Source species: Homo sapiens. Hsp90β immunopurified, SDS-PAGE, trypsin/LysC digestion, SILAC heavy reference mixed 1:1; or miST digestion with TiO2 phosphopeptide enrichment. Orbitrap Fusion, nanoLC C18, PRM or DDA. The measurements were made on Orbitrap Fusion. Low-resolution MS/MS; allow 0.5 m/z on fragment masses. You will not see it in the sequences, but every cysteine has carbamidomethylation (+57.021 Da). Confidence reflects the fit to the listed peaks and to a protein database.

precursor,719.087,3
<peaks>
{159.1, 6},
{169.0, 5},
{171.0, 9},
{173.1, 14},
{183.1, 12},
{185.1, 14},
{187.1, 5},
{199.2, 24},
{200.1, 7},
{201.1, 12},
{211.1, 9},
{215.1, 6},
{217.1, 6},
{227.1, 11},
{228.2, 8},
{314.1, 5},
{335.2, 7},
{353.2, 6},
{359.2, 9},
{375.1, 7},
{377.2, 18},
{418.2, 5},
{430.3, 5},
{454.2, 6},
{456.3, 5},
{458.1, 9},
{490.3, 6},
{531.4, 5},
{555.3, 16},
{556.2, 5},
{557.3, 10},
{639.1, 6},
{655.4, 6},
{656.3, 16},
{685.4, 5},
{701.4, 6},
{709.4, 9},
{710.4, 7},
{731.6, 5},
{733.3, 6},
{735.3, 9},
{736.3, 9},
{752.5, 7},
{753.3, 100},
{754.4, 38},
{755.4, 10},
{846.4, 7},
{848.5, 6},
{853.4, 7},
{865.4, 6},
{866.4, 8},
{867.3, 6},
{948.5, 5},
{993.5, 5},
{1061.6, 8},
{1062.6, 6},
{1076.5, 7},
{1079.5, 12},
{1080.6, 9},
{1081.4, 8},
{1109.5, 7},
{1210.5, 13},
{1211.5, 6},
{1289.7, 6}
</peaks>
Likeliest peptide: VTSGLVK[Label:13C(6)15N(2)]PTTSPLIPTTTPAR[Label:13C(6)15N(4)] - 99%
Modified residues: a heavy SILAC label on K7 and a heavy SILAC label on R21 | Chemical formula: C83[13C]12H165N19[15N]6O30 | Monoisotopic mass: 2154.2379 Da | Cleavages seen: 12 of 20 | Species: Homo sapiens | Precursor neutral mass: 2154.239 Da | Order not shown by the fragments: V1-T2, S3-L5, K7-S11, P19-A20
Fragment matches:
* 173.1 = a2
* 183.1 = b2-H2O
* 185.1 = y1
* 201.1 = b2
* 335.2 = y3-H2O
* 353.2 = y3
* 377.2 = y7++
* 454.2 = y4
* 458.1 = b5
* 490.3 = y9++
* 531.4 = b11-H2O++
* 555.3 = y5
* 556.2 = y5 13C
* 557.3 = b6
* 656.3 = y6
* 735.3 = y7-H2O
* 753.3 = y7
* 754.4 = y7 13C
* 848.5 = y8-H2O
* 866.4 = y8
* 867.3 = y8 13C
* 1061.6 = b11-H2O
* 1062.6 = b11-H2O 13C
* 1076.5 = y10
* 1079.5 = b11
* 1080.6 = b11 13C
* 1289.7 = b13